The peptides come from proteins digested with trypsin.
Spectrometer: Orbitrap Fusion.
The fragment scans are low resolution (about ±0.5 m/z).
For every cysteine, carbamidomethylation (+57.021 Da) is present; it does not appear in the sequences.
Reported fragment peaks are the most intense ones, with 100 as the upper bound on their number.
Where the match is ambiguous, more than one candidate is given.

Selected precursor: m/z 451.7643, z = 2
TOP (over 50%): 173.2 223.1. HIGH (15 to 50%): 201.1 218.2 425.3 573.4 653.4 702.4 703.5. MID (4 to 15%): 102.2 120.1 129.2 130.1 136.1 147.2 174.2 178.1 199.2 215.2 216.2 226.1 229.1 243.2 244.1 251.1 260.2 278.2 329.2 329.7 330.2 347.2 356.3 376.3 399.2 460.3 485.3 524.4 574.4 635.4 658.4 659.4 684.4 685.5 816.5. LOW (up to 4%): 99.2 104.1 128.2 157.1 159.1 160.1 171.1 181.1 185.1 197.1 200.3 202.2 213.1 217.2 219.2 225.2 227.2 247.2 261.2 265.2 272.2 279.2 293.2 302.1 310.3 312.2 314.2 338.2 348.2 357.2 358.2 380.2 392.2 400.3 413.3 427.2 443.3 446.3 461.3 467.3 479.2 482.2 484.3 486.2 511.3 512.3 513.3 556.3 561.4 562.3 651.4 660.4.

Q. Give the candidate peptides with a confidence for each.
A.
  SLELIEAK [99%]

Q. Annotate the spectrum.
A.
- y1-H2O, 129.2
- y1, 147.2
- a2, 173.2
- b2, 201.1
- y2, 218.2
- y5-H2O^2, 278.2
- y3-H2O, 329.2
- y3, 347.2
- b4-H2O, 425.3
- y4, 460.3
- y4 M+1, 461.3
- y5, 573.4
- y5 M+1, 574.4
- y6-H2O, 684.4
- y6, 702.4
- y6 M+1, 703.5

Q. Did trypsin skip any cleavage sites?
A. None present.

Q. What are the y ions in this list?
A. y1, y2, y3, y4, y5 and y6.